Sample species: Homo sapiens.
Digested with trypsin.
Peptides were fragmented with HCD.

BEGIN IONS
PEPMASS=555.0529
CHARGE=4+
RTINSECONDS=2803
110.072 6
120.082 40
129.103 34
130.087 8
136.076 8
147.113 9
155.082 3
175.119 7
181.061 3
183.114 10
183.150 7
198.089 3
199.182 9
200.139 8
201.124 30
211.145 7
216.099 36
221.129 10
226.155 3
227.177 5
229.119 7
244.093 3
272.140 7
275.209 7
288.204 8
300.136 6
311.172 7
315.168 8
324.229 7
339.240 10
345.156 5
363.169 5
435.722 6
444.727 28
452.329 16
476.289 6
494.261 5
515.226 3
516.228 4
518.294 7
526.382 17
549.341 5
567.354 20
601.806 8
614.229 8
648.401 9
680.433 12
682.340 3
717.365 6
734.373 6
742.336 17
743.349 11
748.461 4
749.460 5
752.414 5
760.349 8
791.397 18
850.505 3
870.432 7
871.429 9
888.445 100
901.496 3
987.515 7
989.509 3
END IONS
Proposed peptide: N(+0.98)IKPLLSTFSQVPGSENEKK - high, 99%
Chemical formula: C98H161N25O33 | Error: +6.1 ppm | From protein: THO complex subunit 1 (THOC1, Q96FV9) | Location: 29-48 | Taxon: Homo sapiens
Marked peaks:
| m/z | ion |
|---|---|
| 120.082 | immonium F |
| 129.103 | y1-H2O |
| 130.087 | y1-NH3 |
| 147.113 | y1 |
| 155.082 | int. PG |
| 183.150 | int. PL-CO |
| 198.089 | int. SQ-H2O |
| 199.182 | int. LL-CO |
| 201.124 | a2 |
| 211.145 | int. PL |
| 216.099 | int. SQ |
| 226.155 | int. KP |
| 227.177 | int. LL |
| 229.119 | b2 |
| 244.093 | int. EN |
| 275.209 | y2 |
| 315.168 | y5-H2O++ |
| 324.229 | int. PLL |
| 339.240 | int. IKP |
| 345.156 | int. FSQ-H2O |
| 363.169 | int. FSQ |
| 435.722 | y8-H2O++ |
| 444.727 | y8++ |
| 494.261 | y9++ |
| 518.294 | y4 |
| 549.341 | b5-H2O |
| 567.354 | b5 |
| 601.806 | y11++ |
| 680.433 | b6 |
| 734.373 | y6 |
| 749.460 | b7-H2O |
| 791.397 | y7 |
| 850.505 | b8-H2O |
| 870.432 | y8-H2O |
| 871.429 | y8-NH3 |
| 888.445 | y8 |
| 987.515 | y9 |